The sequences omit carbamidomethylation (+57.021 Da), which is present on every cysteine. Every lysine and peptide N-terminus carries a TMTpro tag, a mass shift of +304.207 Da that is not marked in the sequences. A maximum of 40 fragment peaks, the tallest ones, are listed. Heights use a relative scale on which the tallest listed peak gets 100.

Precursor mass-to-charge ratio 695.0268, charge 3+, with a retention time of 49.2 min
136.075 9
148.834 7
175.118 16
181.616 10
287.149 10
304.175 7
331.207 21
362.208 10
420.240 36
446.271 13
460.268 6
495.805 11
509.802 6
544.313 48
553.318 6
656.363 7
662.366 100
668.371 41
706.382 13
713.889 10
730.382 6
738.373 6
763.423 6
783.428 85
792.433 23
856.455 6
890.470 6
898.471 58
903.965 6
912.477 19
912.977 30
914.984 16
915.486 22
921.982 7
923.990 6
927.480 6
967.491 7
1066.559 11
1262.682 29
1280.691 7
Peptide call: DFRPVVS[Phospho]PANGVEGVR, 99%
Calculated mass: 2082.0584 Da
Mass error: +0.1 ppm
Share of listed intensity explained: 64%
Backbone bonds with an ion: 8 of 15
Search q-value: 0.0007
Organism: Homo sapiens
Specificity: one end was not made by the enzyme
Order not shown by the fragments: F2-R3, P4-V5, P8-A9, N10-E13, G14-V15
What each peak is: 175.12 = y1 | 304.18 = int. FR | 331.21 = y3 | 362.21 = b3++ | 420.24 = b1 | 460.27 = b5++ | 509.80 = b6++ | 544.31 = b7-H3PO4++ | 662.37 = p-H3PO4+++ | 706.38 = b3-NH3 | 713.89 = b11-H3PO4++ | 730.38 = y7 | 763.42 = b12-H3PO4++ | 783.43 = y15-H3PO4++ | 856.46 = b14-H3PO4++ | 898.47 = y9 | 967.49 = y10-H3PO4 | 1066.56 = y11-H3PO4 | 1262.68 = y13-H3PO4

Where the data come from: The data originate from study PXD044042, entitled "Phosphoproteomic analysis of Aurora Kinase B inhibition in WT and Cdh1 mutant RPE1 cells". Taxonomy: Homo sapiens. Conditions of this sample: strain: RPE1; material: cells; tmt mix: wild type and Cdh1 mutant, barasertib and untreated. Proteolysis: trypsin. Fragmentation was carried out by HCD, with Orbitrap Eclipse as the instrument.